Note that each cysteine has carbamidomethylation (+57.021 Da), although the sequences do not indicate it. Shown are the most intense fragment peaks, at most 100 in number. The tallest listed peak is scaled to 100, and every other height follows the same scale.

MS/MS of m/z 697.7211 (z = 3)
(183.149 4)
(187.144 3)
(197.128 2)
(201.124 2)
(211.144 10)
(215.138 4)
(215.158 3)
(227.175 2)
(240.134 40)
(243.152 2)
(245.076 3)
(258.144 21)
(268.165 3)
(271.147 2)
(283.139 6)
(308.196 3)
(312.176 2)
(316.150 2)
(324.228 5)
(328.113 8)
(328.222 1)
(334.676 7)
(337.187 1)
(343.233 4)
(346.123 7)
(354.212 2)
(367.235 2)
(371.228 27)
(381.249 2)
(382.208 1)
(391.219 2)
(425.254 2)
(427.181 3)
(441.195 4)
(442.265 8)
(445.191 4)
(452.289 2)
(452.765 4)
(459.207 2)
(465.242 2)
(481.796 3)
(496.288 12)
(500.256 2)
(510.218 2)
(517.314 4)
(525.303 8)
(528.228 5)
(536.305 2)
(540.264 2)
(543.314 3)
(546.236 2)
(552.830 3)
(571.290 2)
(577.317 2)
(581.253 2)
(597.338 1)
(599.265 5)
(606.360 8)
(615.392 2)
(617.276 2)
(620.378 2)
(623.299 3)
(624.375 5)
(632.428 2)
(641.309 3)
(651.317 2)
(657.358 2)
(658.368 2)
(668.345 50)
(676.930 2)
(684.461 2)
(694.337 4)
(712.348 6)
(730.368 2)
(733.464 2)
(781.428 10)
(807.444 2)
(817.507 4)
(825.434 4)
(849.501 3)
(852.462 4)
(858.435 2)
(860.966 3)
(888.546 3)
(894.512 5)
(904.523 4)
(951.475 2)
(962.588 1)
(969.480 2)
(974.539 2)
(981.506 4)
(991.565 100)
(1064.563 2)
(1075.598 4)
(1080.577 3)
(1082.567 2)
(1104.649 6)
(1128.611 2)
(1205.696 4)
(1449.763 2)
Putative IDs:
1. (+43.01)-TLLATVDETIPLLPASTHR (confidence 99%)
Molecular formula: C92H155N25O30 | Theoretical neutral mass: 2090.1372 Da | Precursor mass error: +2.1 ppm | Matched intensity: 71% | Backbone bonds with an ion: 14 of 18 | Organism: Homo sapiens | Order not shown by the fragments: T1-L2, D7-E8, S16-T17, H18-R19
Peak identities:
991.565,y9
668.345,y6
240.134,b2-H2O
371.228,b3
258.144,b2
496.288,y9++
781.428,y7
211.144,internal IP
442.265,b4
328.113,internal DET-H2O
525.303,b5-H2O
334.676,y6++
346.123,internal DET
1104.649,y10
624.375,b6-H2O
324.228,internal IPL
894.512,y8
183.149,internal IP-CO
215.138,internal TI
445.191,internal TVDE
343.233,a3
1205.696,y11
187.144,internal TI-CO
245.076,internal DE
552.830,y10++
543.314,b5
860.966,y16++
974.539,y9-NH3
571.290,y5
500.256,y4
1449.763,y13
391.219,y7++
651.317,y6-NH3
312.176,y2
316.150,internal TVD
1082.567,b10-H2O
197.128,internal TI-H2O
227.175,internal LL
201.124,internal TV
969.480,b9-H2O
459.207,internal DETI

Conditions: The biological material was derived from Homo sapiens. The sample: strain: BT-474; material: cultured breast cancer cells; extract: full proteome, hydrophilic strong anion exchange fractionation; fraction: 7. Protein cleavage by trypsin. Fragmentation | HCD.